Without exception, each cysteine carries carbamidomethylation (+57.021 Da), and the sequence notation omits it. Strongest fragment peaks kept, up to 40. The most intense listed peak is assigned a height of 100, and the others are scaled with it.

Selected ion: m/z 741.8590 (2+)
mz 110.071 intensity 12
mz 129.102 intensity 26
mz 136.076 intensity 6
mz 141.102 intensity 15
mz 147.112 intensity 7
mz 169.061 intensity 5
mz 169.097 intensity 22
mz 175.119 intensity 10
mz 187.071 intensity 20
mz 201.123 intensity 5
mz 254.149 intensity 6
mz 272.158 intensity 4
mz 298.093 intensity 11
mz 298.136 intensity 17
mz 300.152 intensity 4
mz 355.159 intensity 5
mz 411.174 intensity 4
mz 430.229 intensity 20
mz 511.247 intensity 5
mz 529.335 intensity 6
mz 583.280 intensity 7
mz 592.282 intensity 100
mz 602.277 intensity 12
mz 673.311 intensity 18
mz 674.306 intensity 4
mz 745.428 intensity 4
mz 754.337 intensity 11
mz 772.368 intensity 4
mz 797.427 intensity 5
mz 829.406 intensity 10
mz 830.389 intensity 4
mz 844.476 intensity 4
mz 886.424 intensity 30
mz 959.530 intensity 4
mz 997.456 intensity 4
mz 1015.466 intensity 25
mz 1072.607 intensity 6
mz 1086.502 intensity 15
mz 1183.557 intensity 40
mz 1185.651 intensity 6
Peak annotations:
y13^2 592.282
y13 1183.557
y10 886.424
y1-H2O 129.102
y11 1015.466
internal PA 169.097
b2 187.071
y4 430.229
y7 673.311
y12 1086.502
internal PA-CO 141.102
y6 602.277
y9 829.406
y1 147.112
y13-H2O^2 583.280
internal PAEGGV 511.247
internal PAEG 355.159
b2-H2O 169.061
y11-H2O 997.456
a3 272.158
b3 300.152
Shortlist:
#1 EGIPAEGGVAGDGPEK (0.99)
Theoretical neutral mass: 1481.6998 Da | Intensity explained: 76% | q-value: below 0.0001 | Protein: Uncharacterized protein (100119412, A0A7M7G403) | Protein positions: 19-34 | Species: Nasonia vitripennis | Measured neutral mass: 1481.703 Da

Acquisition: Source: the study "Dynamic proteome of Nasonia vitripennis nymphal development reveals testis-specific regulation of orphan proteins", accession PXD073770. The sample under study is from Nasonia vitripennis. Peptides were produced with trypsin as the protease. Run on Q Exactive HF.